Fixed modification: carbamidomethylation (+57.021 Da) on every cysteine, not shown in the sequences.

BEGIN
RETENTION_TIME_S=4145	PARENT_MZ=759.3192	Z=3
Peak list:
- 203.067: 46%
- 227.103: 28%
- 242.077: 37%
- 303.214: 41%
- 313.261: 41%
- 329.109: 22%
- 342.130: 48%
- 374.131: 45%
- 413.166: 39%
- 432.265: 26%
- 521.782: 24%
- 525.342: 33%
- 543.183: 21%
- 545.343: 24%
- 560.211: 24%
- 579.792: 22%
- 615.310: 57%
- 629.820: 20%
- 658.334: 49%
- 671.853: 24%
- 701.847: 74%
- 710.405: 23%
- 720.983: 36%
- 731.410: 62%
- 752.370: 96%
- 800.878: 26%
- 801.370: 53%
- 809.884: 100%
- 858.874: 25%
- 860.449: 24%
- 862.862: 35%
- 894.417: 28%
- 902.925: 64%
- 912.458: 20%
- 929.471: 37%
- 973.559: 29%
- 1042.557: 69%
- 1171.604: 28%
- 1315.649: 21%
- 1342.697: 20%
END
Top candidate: DSGNWDTSGSELS[Phospho]EGELEKR
How sure: confident
Chemical formula: C89H139N26O42P
Precursor mass error: +3.5 ppm
Explained intensity: 60%
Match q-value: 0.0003
Source protein: Pre-mRNA-processing factor 40 homolog A (PRPF40A, O75400)
Position in protein: 926-945
Species: Homo sapiens
Observed mass: 2274.936 Da
Stretches of unproven order: D1-S2, G3-N4, D6-S13, G15-E16, L17-E18, K19-R20
Annotation:
203.067	b2
242.077	b3-H2O
303.214	y2
374.131	b4
521.782	y9-H3PO4++
543.183	b5-NH3
545.343	y4
560.211	b5
629.820	y11-H3PO4++
658.334	y12-H3PO4++
701.847	y13-H3PO4++
731.410	y6
752.370	y14-H3PO4++
809.884	y15-H3PO4++
858.874	y15++
860.449	y7
902.925	y16-H3PO4++
929.471	y8-H3PO4
1042.557	y9-H3PO4
1171.604	y10-H3PO4
1315.649	y12-H3PO4

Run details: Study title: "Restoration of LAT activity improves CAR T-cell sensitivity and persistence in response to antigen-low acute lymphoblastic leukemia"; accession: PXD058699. Species sampled: Homo sapiens. SDS/TCEP lysis, SP3 digestion with Lys-C/trypsin, TiO2 then Fe-NTA phosphopeptide enrichment, high-pH C18 fractionation into 12 concatenated fractions; SILAC (light/medium/heavy) analysed on Q Exactive HF-X. The sample: strain: Jurkat (CD22BBz CAR clone) co-incubated with NALM6; material: cells; time: 15 min co-incubation; extract: phosphopeptides (TiO2 and Fe-NTA enrichment); fraction: high pH fraction 11. Proteolysis: trypsin. Peptides were fragmented with HCD and the spectra were recorded on Q Exactive HF-X.